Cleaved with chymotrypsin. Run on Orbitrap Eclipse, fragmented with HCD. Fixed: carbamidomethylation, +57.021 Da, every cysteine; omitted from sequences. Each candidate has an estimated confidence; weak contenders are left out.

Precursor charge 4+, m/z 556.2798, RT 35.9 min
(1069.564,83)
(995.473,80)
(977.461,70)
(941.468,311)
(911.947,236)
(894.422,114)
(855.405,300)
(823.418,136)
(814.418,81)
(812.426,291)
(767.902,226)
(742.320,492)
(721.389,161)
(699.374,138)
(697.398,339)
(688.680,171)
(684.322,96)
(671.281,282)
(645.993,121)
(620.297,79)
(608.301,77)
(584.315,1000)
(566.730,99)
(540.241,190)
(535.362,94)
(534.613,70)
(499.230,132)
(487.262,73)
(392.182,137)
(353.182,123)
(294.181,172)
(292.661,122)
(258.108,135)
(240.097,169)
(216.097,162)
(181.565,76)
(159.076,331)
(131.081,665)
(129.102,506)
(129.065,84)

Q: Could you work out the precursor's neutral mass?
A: 2221.090 Da. Working: subtract the proton mass 1.00728 from the m/z, then multiply by 4.

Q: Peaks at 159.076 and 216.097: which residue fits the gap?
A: A residue mass of 57.021, that of glycine (G), matches the observed gap of 57.021.

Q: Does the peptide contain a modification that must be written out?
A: No modification to report.

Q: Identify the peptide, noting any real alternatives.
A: SAGAICQHGGLTKEDLPQRPS
Conf.: 99%

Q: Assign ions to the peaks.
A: y4 = 487.262 | y5 = 584.315 | y5++ = 292.661 | y6 = 697.398 | y7 = 812.426 | y8 = 941.468 | y9 = 1069.564 | y13++ = 699.374 | y14++ = 767.902 | y16++ = 911.947 | y16+++ = 608.301 | y17+++ = 645.993 | y19+++ = 688.680 | b2 = 159.076 | b3 = 216.097 | y15-NH3++ = 823.418 | b7-NH3 = 671.281 | a2 = 131.081 | AG internal = 129.065

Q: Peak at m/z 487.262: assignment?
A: The peak at m/z 487.262 belongs to y4, i.e. the last 4 residues (QRPS), charge 1+.

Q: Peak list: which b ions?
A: b2 and b3.

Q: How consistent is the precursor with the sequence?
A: The calculated m/z is 556.2800, so the error is -0.4 ppm.

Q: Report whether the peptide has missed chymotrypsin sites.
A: Missed cleavage count: 1; located after L11.